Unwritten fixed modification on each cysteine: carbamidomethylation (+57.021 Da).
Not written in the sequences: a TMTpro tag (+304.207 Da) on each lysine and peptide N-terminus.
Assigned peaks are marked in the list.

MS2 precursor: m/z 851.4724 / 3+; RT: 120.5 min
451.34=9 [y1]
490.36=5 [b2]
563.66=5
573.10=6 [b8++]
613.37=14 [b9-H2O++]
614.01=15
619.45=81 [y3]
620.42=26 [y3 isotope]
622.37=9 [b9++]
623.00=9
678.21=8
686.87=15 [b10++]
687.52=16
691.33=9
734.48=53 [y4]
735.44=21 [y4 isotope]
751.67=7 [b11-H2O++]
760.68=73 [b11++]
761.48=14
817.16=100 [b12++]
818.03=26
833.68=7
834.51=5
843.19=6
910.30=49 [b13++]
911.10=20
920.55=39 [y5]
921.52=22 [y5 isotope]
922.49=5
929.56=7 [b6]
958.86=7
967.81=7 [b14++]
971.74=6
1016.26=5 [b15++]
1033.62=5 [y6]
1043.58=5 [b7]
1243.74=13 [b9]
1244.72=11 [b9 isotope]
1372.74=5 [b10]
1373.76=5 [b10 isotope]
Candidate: ANPTQLNTVEFLWDPAK (confidence 99%)
Mods: only the fixed ones
Formula: C105[13C]14H184N24[15N]4O33
Calculated mass: 2551.3932 Da
Precursor mass error: +0.9 ppm
Backbone bonds with an ion: 12 of 16
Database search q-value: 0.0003
Order not fixed by the main ion series: A1-N2, P3-L6

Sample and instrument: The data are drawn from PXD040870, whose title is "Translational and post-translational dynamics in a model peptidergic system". Source species: Rattus norvegicus. Proteome and phosphoproteome of rat supraoptic nucleus (neuronal cell bodies) and neurointermediate lobe (axonal terminals) were compared between control rats and rats water-deprived for 48 hours. Samples were TMTpro 16-plex labelled, pooled and fractionated by high pH reversed-phase chromatography before LC-MS/MS. Tissue lysed, trypsin digested, TMTpro 16-plex labelled and pooled; high pH reversed-phase fractionation (20 fractions) or TiO2/FeNTA phosphopeptide enrichment; nano-LC Orbitrap Fusion Lumos, SPS-MS3. The sample: strain: Sprague Dawley; material: supraoptic nucleus (neuronal cell bodies); group: treatments mixed within TMT plex: control and 48 h water deprivation; fraction: 13. Digestion protease: trypsin. Instrument and fragmentation method: Orbitrap Fusion Lumos, CID. Low-resolution MS/MS; allow 0.5 m/z on fragment masses.